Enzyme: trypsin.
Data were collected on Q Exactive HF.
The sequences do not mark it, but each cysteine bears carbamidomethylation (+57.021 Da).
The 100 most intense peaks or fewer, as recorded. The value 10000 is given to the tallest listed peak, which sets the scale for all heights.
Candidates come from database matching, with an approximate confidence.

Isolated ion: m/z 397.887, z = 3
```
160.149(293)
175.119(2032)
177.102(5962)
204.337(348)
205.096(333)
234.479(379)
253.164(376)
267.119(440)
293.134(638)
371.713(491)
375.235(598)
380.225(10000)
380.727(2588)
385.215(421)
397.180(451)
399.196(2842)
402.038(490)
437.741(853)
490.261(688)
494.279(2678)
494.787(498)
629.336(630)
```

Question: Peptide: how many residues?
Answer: 10 amino acid residues.

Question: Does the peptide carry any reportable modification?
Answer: Nope.

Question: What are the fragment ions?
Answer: 175.119 = y(1) +R | 375.235 = y(3) +TV | 490.261 = y(4) +D | 380.225 = y(6) 2+ +IR | 437.741 = y(7) 2+ +D | 494.279 = y(8) 2+ +L | 205.096 = b(2) +GF | 629.336 = y(5)-NH3 | 371.713 = y(6)-NH3 2+ | 177.102 = a(2) | 380.727 = y(6) 2+ M+1

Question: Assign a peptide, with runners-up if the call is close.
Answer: GFLDIRDTVR [99%]

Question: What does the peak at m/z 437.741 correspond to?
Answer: The ion at m/z 437.741 is y(7) 2+, corresponding to the last 7 residues (DIRDTVR), charge 2+.